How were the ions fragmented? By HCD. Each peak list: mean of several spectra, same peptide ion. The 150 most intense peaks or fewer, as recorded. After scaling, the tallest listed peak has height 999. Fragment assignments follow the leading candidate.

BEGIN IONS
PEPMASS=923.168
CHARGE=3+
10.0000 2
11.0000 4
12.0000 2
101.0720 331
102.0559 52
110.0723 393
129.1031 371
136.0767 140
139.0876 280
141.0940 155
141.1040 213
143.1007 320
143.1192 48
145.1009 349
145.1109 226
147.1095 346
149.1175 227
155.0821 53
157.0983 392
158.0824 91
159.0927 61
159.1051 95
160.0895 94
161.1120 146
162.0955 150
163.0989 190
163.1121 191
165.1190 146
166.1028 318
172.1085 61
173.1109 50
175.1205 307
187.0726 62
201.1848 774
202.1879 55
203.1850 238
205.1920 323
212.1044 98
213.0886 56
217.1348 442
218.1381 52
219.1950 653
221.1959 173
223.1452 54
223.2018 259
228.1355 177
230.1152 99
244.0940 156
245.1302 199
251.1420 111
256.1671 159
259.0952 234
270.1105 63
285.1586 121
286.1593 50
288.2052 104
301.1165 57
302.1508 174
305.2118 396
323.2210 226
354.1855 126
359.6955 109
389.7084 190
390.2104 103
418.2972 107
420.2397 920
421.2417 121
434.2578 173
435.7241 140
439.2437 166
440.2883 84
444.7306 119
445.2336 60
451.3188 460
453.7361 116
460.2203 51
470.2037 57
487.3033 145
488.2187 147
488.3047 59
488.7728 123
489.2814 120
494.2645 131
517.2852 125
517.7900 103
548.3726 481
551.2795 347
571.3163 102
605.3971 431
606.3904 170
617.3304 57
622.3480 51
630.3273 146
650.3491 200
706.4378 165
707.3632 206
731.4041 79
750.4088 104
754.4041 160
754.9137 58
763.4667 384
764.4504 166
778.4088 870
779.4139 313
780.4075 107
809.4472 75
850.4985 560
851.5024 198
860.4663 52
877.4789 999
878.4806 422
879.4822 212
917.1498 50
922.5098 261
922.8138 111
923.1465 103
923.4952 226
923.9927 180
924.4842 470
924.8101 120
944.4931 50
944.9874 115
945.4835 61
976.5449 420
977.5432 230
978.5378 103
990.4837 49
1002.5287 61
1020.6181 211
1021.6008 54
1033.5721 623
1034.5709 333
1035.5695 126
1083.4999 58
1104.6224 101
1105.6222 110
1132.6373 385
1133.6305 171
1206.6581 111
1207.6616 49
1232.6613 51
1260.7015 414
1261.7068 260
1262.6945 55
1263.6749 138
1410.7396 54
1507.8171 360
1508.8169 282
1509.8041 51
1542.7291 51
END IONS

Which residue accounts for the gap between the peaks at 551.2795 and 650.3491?
The difference is 99.0696, which corresponds to valine (V), residue mass 99.0684.

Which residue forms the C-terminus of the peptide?
That is lysine (K).

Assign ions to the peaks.
- 451.3188: y1 +K[iTRAQ8plex]
- 548.3726: y2 +P
- 605.3971: y3 +G
- 706.4378: y4 +T
- 763.4667: y5 +G
- 850.4985: y6 +S
- 1020.6181: y8 +GL
- 1206.6581: y10 +GE
- 1263.6749: y11 +G
- 1410.7396: y12 +F
- 1507.8171: y13 +P
- 754.4041: y13++
- 420.2397: b1 +[iTRAQ8plex]-N[Deamidated]
- 551.2795: b2 +M
- 650.3491: b3 +V
- 707.3632: b4 +G
- 778.4088: b5 +A
- 877.4789: b6 +V
- 976.5449: b7 +V
- 1033.5721: b8 +G
- 1132.6373: b9 +V
- 1260.7015: b10 +Q
- 809.4472: y14-H2O++
- 860.4663: b6-NH3
- 622.3480: a3
- 750.4088: a5
- 917.1498: prec-H2O+++
- 228.1355: internal VGA
- 244.0940: internal GGE
- 256.1671: internal VVG
- 285.1586: internal GVQ
- 301.1165: internal GGEG
- 302.1508: internal PFG
- 488.2187: internal PFGGE
- 101.0720: immonium Q
- 102.0559: immonium E
- 305.2118: cleaved tag
- 286.1593: internal GVQ M+1
- 421.2417: b1 M+1
- 606.3904: y3 M+1
- 754.9137: y13++ M+1
- 779.4139: b5 M+1
- 780.4075: b5 M+2
- 851.5024: y6 M+1
- 878.4806: b6 M+1
- 879.4822: b6 M+2
- 977.5432: b7 M+1
- 978.5378: b7 M+2
- 1034.5709: b8 M+1
- 1035.5695: b8 M+2
- 1133.6305: b9 M+1
- 1207.6616: y10 M+1
- 1261.7068: b10 M+1
- 1262.6945: b10 M+2
- 1508.8169: y13 M+1
- 1509.8041: y13 M+2

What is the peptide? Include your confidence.
[iTRAQ8plex]-N[Deamidated]MVGAVVGVQPFGGEGLSGTGPK[iTRAQ8plex], probability 99%

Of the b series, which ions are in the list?
b1, b2, b3, b4, b5, b6, b7, b8, b9 and b10.

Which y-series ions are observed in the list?
y1, y2, y3, y4, y5, y6, y8, y10, y11, y12 and y13.

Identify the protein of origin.
Bifunctional protein PutA (putA, P09546), residues 1077 to 1099.

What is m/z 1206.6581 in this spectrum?
m/z: 1206.6581 | Ion: y10 | Description: the last 10 residues (GEGLSGTGPK), charge 1+